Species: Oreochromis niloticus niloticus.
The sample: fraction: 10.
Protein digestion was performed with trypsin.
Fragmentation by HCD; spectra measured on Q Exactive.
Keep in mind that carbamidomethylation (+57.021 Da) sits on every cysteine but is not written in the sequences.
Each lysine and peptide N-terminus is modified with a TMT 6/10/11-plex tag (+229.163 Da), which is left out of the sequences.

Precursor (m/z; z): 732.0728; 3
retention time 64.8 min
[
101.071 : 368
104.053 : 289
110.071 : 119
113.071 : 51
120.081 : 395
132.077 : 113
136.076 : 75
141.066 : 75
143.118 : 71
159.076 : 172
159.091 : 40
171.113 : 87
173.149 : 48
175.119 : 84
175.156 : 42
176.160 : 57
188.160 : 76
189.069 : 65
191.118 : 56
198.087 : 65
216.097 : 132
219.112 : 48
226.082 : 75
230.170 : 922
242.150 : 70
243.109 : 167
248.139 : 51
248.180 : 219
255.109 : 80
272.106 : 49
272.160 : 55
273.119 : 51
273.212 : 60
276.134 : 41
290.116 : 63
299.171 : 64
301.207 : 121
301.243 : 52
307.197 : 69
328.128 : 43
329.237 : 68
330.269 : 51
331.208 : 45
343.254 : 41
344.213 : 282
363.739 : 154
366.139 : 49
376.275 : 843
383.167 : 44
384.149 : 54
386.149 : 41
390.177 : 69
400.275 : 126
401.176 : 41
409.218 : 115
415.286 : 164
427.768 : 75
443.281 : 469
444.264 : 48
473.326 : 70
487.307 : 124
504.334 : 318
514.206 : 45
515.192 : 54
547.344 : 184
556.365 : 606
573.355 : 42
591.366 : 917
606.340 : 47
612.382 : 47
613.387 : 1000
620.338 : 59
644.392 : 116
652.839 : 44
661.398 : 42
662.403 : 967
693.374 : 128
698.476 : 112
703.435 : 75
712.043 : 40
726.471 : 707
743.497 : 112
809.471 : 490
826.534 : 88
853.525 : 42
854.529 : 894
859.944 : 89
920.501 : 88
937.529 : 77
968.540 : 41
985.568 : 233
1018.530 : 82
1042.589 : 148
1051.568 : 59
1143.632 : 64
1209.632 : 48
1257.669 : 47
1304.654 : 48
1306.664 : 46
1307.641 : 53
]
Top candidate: NVIGLQMGTNQFASQK
Probability: 99%
Calculated monoisotopic mass: 2193.1982 Da
Precursor error: -0.7 ppm
Intensity explained: 77%
Bonds covered: 15 of 15
Measured neutral mass: 2193.197 Da
Ions assigned: {"101.071": "immonium Q", "104.053": "immonium M", "120.081": "immonium F", "141.066": "int GT-H2O", "143.118": "int IG-CO", "159.076": "int GT", "171.113": "int IG", "189.069": "int MG", "191.118": "int FA-CO", "198.087": "int TN-H2O", "216.097": "int TN", "219.112": "int FA", "230.170": "intact tag", "242.150": "int LQ", "243.109": "int NQ", "248.139": "int QF-CO", "255.109": "int GTN-H2O", "272.106": "int MGT-H2O", "273.119": "int GTN", "276.134": "int QF", "290.116": "int MGT", "299.171": "int GLQ", "344.213": "b1", "376.275": "y1", "390.177": "int NQF", "401.176": "int GTNQ", "415.286": "a2", "443.281": "b2", "487.307": "y2-NH3", "504.334": "y2", "556.365": "b3", "573.355": "y3-H2O", "591.366": "y3", "613.387": "b4", "644.392": "y4-H2O", "662.403": "y4", "698.476": "a5", "726.471": "b5", "809.471": "y5", "826.534": "a6", "854.529": "b6", "920.501": "y6-NH3", "937.529": "y6", "968.540": "b7-NH3", "985.568": "b7", "1042.589": "b8", "1051.568": "y7", "1143.632": "b9", "1209.632": "y9"}